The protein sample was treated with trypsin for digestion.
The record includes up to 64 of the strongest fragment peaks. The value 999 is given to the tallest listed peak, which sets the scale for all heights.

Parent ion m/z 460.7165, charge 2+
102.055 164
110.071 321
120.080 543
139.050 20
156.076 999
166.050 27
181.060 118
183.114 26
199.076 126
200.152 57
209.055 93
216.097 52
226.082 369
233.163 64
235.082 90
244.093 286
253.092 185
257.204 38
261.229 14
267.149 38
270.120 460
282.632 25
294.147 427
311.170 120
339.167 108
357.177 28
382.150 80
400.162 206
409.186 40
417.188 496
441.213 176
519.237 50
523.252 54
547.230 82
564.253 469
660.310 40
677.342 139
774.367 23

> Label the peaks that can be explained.
y1: 156.076
y2: 270.120
y3: 417.188
y4: 564.253
y4^2: 282.632
y5: 677.342
b2: 244.093
b3: 357.177
y2-NH3: 253.092
y3-NH3: 400.162
y4-NH3: 547.230
y5-NH3: 660.310
b2-H2O: 226.082
b3-H2O: 339.167
a1: 102.055
a2: 216.097
internal-FFN: 409.186
immonium H: 110.071
immonium F: 120.080

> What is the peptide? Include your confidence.
ENLFFNH (near certain)

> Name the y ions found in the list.
y1, y2, y3, y4 and y5.